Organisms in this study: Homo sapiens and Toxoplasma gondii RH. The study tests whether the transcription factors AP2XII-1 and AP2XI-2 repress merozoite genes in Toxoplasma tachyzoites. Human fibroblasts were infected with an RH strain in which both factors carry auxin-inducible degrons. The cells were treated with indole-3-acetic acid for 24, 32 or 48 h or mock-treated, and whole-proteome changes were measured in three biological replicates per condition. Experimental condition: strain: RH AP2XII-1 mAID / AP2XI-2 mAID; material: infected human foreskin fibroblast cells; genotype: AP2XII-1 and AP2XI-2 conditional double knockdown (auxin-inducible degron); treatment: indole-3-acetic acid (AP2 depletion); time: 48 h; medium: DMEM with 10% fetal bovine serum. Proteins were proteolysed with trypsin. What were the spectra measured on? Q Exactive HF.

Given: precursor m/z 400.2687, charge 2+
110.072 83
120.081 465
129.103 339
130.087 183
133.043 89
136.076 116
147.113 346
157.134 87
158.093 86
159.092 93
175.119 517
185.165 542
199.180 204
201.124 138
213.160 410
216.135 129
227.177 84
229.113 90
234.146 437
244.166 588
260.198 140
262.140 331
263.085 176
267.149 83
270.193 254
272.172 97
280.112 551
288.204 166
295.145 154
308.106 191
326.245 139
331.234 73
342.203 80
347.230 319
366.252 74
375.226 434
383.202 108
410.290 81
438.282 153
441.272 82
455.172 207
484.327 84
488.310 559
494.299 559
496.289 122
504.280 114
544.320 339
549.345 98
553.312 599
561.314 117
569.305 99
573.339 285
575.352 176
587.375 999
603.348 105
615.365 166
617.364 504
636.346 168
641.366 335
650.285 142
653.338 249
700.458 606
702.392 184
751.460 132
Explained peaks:
129.103	y1-H2O
130.087	y1-NH3
147.113	y1
185.165	a2
213.160	b2
262.140	y2
326.245	internal LVL
342.203	internal LID
375.226	y3
441.272	internal VLID
488.310	y4
587.375	y5
700.458	y6
Best candidate: VLVLIDK
Assignment confidence: firm, 99%
Molecular formula: C38H70N8O10 | Calculated monoisotopic mass: 798.5215 Da | Intensity explained: 32% | Bonds covered: 6 of 6 | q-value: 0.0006 | From protein: Uncharacterized protein (BN1205_031990, V4Z952) | Location: 3134-3140 | Protein's organism: Toxoplasma gondii | Precursor neutral mass: 798.523 Da | Stretches of unproven order: none